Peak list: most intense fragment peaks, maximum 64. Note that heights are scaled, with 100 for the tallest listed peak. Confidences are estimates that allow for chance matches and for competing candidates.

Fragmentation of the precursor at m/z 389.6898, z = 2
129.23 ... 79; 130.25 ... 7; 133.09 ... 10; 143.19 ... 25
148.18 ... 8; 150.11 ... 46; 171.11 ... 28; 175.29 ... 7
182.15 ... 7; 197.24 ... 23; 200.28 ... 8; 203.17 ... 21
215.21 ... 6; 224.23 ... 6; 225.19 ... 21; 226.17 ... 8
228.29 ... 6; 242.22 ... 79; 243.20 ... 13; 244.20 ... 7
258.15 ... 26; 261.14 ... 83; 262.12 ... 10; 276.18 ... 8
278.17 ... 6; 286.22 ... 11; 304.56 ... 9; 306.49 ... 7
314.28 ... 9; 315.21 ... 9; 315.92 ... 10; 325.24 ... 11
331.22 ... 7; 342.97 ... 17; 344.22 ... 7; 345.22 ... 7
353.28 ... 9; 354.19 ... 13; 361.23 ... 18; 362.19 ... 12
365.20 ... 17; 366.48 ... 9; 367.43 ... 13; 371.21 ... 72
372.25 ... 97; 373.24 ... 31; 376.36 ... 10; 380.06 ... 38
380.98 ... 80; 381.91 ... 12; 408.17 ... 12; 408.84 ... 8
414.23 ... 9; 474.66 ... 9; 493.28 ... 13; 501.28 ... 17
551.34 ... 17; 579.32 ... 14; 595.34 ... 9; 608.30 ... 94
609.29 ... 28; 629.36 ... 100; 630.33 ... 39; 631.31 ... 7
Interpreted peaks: 150.11 is y1 +M, 278.17 is y2 +K, 365.20 is y3 +S, 493.28 is y4 +Q, 608.30 is y5 +D, 361.23 is y6++ +L, 171.11 is b2 +GL, 286.22 is b3 +D, 414.23 is b4 +Q, 501.28 is b5 +S, 629.36 is b6 +K, 143.19 is a2, 258.15 is a3, 380.98 is prec-H2O++, 609.29 is y5 isotope, 630.33 is b6 isotope
Putative peptide: GLDQSKM
Match confidence: very strong
Competing matches: n/a
Elemental formula: C31H55N9O12S
Precursor error: -5.2 ppm
Explained intensity: 38%
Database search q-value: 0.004
Taxon: Homo sapiens

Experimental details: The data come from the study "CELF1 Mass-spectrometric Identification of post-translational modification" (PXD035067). The sample material stems from Homo sapiens. Cleavage enzyme: chymotrypsin. MS/MS on Orbitrap Fusion Lumos, fragmentation by CID. Expect fragment mass errors of up to 0.5 m/z.